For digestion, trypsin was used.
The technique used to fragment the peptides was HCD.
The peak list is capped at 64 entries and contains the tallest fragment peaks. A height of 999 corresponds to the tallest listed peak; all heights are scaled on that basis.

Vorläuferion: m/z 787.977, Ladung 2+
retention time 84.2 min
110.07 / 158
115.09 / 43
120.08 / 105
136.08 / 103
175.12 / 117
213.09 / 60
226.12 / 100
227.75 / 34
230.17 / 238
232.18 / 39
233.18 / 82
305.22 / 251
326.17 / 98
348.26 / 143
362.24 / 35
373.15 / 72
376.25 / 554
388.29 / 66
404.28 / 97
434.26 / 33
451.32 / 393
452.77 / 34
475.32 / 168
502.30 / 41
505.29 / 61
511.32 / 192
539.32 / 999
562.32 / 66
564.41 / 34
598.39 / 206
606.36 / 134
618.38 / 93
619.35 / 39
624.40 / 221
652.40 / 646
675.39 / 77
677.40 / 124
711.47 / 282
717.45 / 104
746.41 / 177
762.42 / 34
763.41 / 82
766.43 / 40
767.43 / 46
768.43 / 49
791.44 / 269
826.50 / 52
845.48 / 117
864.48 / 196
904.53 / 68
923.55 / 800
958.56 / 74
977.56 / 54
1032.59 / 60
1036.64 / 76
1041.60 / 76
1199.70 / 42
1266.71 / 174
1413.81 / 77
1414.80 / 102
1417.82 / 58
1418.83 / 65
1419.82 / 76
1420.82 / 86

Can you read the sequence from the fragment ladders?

The precursor is at m/z 787.977, its charge is 2+, and its neutral mass is 1573.939 Da.

y-ion series, C-terminus onward, starting at 19.018 (water plus a proton):
y1 451.32: +432.30 = K(+304.21)
y2 598.39: +147.07 = F
y3 711.47: +113.08 = L/I
y4 826.50: +115.03 = D
y5 923.55: +97.05 = P
y6 1036.64: +113.09 = L/I
y7 1199.70: +163.06 = Y
Difference between MH+ and the last y ion: 375.25 = A with the terminal +304.21

b ions in order from the N-terminus, measured from a proton (1.007):
b1 376.25: +375.24 = A with the terminal +304.21
b2 539.32: +163.07 = Y
b3 652.40: +113.08 = L/I
b5 864.48: +212.08 = a gap that could be D + P
b6 977.56: +113.08 = L/I
Step from the final b ion to the whole peptide (MH+ - H2O): 579.38 = a gap that could be F + K(+304.21)

The peptide in the match is (+304.21)-AYIPDLFK(+304.21), at 1573.937 Da by calculation. The steps do not tell L from I, so the letters chosen there are not shown by the ladders.

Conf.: 0.99
Explained peaks: 539.32 -> b2; 923.55 -> y5; 652.40 -> b3; 376.25 -> b1; 451.32 -> y1; 711.47 -> y3; 305.22 -> tag ion; 624.40 -> a3; 598.39 -> y2; 864.48 -> b5; 511.32 -> a2; 348.26 -> a1; 120.08 -> Imm-F; 136.08 -> Imm-Y; 326.17 -> internal-IPD; 1036.64 -> y6; 213.09 -> internal-PD; 977.56 -> b6; 826.50 -> y4; 1199.70 -> y7